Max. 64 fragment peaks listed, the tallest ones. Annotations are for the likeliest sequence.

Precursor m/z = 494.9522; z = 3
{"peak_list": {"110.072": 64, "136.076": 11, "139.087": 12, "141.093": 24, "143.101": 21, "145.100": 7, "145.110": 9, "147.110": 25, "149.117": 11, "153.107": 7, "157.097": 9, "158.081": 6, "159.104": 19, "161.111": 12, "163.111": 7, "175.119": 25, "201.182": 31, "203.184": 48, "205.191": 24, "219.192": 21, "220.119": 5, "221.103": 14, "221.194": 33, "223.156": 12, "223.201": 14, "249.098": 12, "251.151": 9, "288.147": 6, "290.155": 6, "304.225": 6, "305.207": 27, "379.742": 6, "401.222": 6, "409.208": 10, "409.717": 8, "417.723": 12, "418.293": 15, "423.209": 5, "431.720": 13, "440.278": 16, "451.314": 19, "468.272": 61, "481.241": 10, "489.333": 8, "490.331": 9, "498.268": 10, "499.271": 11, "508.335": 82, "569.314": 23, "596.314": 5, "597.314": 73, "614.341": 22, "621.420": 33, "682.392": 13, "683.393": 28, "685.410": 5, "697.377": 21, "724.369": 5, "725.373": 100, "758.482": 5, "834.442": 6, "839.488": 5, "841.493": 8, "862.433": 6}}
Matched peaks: 110.072 (immonium H) | 136.076 (immonium Y) | 223.156 (internal-HL-CO) | 251.151 (internal-HL) | 379.742 (y4^2+) | 423.209 (b4-NH3^2+) | 431.720 (b4^2+) | 440.278 (a1) | 451.314 (y1) | 468.272 (b1) | 508.335 (y2) | 569.314 (a2) | 597.314 (b2) | 621.420 (y3) | 697.377 (a3) | 725.373 (b3) | 758.482 (y4) | 834.442 (a4) | 862.433 (b4)
What it could be:
  (itraq8)-YEQHLGK(itraq8) (99%)
Molecular formula: C53[13C]14H107N17[15N]2O18 | Error: -7.0 ppm | Share of listed intensity explained: 47% | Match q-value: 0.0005 | Neutral mass: 1481.835 Da | Termini: one end was not made by the enzyme | Residues whose order the peaks leave open: none

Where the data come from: The sample material stems from Sus scrofa domesticus. Sample conditions: run type: fraction series; strain: Duroc x Landrace x Large White crossbred; material: longissimus dorsi skeletal muscle; multiplexed diets: control (1.31% lysine), lysine deficiency (0.83% lysine), lysine rescue, pooled reference; fraction: 10. The protein sample was treated with trypsin for digestion. The spectra come from Orbitrap Fusion, and fragmentation was by HCD.